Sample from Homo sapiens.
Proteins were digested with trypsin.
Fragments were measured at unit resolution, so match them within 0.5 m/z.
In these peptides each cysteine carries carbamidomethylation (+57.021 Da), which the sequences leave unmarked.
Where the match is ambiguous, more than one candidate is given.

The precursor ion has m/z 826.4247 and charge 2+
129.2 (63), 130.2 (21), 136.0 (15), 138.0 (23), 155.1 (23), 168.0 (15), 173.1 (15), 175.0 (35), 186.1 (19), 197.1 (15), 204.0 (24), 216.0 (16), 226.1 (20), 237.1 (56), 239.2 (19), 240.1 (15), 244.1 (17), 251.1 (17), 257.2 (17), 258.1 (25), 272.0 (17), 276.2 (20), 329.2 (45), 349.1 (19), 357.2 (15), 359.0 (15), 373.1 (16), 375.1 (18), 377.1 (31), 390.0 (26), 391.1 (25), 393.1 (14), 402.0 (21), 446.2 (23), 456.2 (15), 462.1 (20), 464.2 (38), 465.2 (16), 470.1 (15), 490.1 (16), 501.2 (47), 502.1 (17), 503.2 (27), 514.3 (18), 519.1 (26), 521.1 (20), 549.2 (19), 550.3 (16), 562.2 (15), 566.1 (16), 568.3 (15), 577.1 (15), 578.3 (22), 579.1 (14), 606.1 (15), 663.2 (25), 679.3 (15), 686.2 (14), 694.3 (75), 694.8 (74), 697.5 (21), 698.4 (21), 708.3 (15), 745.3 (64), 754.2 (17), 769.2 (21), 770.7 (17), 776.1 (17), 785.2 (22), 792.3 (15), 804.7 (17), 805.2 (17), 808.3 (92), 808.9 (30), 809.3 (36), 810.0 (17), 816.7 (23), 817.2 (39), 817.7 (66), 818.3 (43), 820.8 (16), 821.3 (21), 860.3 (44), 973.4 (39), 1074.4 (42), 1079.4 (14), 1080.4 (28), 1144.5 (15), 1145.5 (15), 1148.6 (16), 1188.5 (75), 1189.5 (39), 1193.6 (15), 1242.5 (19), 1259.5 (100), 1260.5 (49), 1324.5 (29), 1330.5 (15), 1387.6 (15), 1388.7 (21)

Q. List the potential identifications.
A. TYKANTLDNQLTNR
Certainty: 99%

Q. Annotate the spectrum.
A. immonium Y at 136.0; y1 at 175.0; a2 at 237.1; y2-NH3 at 272.0; y3-NH3 at 373.1; b3-H2O at 375.1; y3 at 390.0; b3 at 393.1; b4-H2O at 446.2; b4 at 464.2; y4 at 503.2; b5 at 578.3; b6 at 679.3; y12++ at 694.3; y6 at 745.3; b7 at 792.3; p-H2O++ at 817.7; p-NH3++ at 818.3; y7 at 860.3; y8 at 973.4; y9 at 1074.4; y10 at 1188.5; y10 iso1 at 1189.5; y11-NH3 at 1242.5; y11 at 1259.5; y11 iso1 at 1260.5; y12 at 1387.6

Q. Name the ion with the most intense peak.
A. That peak, m/z 1259.5, is y11: the last 11 residues (ANTLDNQLTNR), charge 1+.

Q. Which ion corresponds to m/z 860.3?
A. m/z 860.3 is due to y7, that is, the last 7 residues (DNQLTNR), charge 1+.